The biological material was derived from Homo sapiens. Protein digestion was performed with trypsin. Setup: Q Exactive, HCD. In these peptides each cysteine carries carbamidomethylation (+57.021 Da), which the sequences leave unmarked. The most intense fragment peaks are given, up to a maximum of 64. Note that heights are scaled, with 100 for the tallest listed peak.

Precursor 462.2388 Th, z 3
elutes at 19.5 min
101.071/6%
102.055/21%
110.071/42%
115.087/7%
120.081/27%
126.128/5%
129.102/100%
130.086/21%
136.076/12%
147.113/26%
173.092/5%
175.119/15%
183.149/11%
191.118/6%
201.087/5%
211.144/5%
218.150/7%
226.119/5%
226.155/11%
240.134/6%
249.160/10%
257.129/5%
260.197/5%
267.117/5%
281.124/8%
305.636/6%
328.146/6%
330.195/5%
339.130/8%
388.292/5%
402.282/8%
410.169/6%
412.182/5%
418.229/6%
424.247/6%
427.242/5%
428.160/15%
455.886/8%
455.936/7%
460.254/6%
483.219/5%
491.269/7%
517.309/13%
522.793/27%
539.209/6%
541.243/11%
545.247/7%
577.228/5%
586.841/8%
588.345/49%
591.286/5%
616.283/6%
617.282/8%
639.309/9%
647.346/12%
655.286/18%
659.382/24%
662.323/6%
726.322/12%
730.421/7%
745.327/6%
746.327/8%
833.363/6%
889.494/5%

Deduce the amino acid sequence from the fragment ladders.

Precursor m/z 462.2388, charge 3+, neutral mass 1383.695 Da.

y series from the C-terminal end, starting value H2O + H+ (19.018):
y1 147.113: +128.095 = K
y3 402.282: +255.169 = a gap consistent with R + V
y4 517.309: +115.027 = D
y5 588.345: +71.036 = A
y6 659.382: +71.037 = A
y7 730.421: +71.039 = A
Whole peptide (MH+) minus the last y ion: 654.28 = a gap (residues unknown)

b ions, from the N-terminus, starting at a proton (1.007):
b? 281.124: +280.117 = a gap (residues unknown)
b? 428.160: +147.036 = M(+15.99)
b? 541.243: +113.083 = L/I
b? 655.286: +114.043 = N
b? 726.322: +71.036 = A

From these steps alone: [280.117 Da]M(+15.99)LNAAAD[255.169 Da]K. Each L may be isoleucine.

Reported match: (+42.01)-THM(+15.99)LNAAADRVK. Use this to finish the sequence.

The gap of 280.117 is (+42.01)-TH, calculated 280.117.
The gap of 255.169 is RV, calculated 255.170.
Peptide mass: 1383.693 Da (calculated).

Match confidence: very strong, 99%
Ions assigned:
147.11,y1
402.28,y3
517.31,y4
588.35,y5
659.38,y6
330.20,y6^2
730.42,y7
281.12,b2
428.16,b3
541.24,b4
655.29,b5
328.15,b5^2
726.32,b6
129.10,y1-18
130.09,y1-17
591.29,b5-64
662.32,b6-64
110.07,H immonium